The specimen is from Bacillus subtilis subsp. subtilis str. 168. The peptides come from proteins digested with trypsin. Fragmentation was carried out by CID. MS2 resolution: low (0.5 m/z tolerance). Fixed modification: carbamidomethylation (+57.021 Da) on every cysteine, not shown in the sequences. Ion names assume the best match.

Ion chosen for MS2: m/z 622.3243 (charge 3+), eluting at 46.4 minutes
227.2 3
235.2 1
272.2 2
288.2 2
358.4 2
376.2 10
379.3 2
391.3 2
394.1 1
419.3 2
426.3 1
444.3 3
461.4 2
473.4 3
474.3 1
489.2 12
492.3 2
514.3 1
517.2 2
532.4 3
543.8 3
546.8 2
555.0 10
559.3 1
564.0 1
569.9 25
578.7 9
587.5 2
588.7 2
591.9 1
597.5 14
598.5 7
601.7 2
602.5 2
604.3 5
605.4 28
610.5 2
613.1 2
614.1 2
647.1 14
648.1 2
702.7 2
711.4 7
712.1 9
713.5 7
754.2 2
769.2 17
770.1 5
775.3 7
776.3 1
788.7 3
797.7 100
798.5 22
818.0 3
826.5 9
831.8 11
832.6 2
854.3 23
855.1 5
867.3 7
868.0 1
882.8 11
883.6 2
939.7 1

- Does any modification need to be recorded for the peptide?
  No modifications to list.

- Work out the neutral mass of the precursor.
  Neutral mass: 1863.951 Da; formula: (m/z − 1.00728) × 3.

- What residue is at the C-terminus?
  The residue is arginine (R).

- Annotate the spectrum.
  473.4 -> y8^2+; 597.5 -> y10^2+ +TF; 647.1 -> y11^2+ +V; 711.4 -> y12^2+ +E; 769.2 -> y13^2+ +D; 797.7 -> y14^2+ +G; 854.3 -> y15^2+ +L; 569.9 -> y15^3+; 882.8 -> y16^2+ +G; 272.2 -> b3 +TGL; 444.3 -> b5 +GD; 826.5 -> y7-H2O

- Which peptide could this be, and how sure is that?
  TGLGDEVTFTEIKDLAR
Confidence: 99%

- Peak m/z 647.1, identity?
  m/z 647.1 is due to y11^2+, that is, the last 11 residues (VTFTEIKDLAR), charge 2+.

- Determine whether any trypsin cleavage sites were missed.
  The missed-cleavage count is 1, with no cut after K13.